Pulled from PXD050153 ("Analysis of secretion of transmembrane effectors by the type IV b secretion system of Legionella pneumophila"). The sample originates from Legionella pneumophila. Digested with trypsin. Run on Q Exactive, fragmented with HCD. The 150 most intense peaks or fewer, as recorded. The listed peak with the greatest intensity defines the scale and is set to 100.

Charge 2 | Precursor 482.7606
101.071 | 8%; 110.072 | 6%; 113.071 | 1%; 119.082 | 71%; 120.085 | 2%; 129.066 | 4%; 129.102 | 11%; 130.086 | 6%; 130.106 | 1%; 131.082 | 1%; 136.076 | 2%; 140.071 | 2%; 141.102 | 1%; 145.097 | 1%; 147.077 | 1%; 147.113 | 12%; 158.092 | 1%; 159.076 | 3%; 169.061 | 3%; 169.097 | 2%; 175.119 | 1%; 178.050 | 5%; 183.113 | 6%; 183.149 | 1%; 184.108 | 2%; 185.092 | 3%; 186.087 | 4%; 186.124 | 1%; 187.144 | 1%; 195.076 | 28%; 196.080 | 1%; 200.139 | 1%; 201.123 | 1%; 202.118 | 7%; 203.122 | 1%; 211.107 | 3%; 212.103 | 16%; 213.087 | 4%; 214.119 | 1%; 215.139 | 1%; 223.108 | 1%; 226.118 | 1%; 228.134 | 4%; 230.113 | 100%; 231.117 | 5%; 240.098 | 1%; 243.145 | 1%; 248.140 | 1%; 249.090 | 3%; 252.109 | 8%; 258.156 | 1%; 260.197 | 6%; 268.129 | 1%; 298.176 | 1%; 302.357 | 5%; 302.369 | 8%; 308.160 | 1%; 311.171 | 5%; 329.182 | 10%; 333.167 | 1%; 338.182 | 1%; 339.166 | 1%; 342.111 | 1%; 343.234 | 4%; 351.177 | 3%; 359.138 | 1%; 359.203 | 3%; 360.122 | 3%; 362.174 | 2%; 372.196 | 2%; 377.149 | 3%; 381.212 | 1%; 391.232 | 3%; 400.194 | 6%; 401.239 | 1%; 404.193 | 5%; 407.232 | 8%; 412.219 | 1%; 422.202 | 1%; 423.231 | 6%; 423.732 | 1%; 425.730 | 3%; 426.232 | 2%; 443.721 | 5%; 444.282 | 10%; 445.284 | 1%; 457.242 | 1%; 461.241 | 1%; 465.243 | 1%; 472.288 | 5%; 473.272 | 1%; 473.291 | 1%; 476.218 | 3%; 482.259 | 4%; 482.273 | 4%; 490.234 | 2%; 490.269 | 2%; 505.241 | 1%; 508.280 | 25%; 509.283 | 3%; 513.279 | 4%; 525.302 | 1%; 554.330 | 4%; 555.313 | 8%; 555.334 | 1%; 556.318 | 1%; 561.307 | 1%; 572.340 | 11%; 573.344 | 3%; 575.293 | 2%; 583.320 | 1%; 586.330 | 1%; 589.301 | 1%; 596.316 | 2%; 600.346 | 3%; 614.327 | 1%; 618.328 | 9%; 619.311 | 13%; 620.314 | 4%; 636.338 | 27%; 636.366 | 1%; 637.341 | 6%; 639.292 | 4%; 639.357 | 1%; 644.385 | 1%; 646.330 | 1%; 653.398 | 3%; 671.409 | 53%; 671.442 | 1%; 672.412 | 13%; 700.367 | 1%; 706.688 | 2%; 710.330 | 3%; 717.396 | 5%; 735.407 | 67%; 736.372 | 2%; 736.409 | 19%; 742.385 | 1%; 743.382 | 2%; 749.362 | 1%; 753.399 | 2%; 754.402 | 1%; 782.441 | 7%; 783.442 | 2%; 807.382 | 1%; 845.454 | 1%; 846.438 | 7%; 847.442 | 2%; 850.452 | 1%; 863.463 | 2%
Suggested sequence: TQVQTM(+15.99)LK (99%)
Share of listed intensity explained: 63% | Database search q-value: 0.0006 | Precursor neutral mass: 963.507 Da
Labelled peaks: 101.071 Q immonium; 129.102 y1-H2O; 130.086 y1-NH3; 130.106 y1-H2O isotope; 147.113 y1; 200.139 int(QV-CO); 202.118 a2; 203.122 a2 isotope; 212.103 b2-H2O; 213.087 b2-NH3; 228.134 int(QV); 230.113 b2; 231.117 b2 isotope; 249.090 int(TM(+15.99)); 260.197 y2; 311.171 b3-H2O; 329.182 b3; 343.234 y3-CH4SO; 359.138 int(QTM(+15.99)-H2O); 359.203 y6-H2O^2; 362.174 int(TM(+15.99)L); 377.149 int(QTM(+15.99)); 407.232 y3; 423.231 y7-H2O^2; 423.732 y7-H2O^2 isotope; 444.282 y4-CH4SO; 445.284 y4-CH4SO isotope; 457.242 b4; 476.218 int(VQTM(+15.99)); 490.234 int(QTM(+15.99)L); 490.269 y4-H2O; 508.280 y4; 509.283 y4 isotope; 572.340 y5-CH4SO; 573.344 y5-CH4SO isotope; 618.328 y5-H2O; 619.311 y5-NH3; 620.314 y5-NH3 isotope; 636.338 y5; 637.341 y5 isotope; 671.409 y6-CH4SO; 672.412 y6-CH4SO isotope; 717.396 y6-H2O; 735.407 y6; 736.409 y6 isotope; 845.454 y7-H2O; 846.438 y7-NH3; 847.442 y7-NH3 isotope; 863.463 y7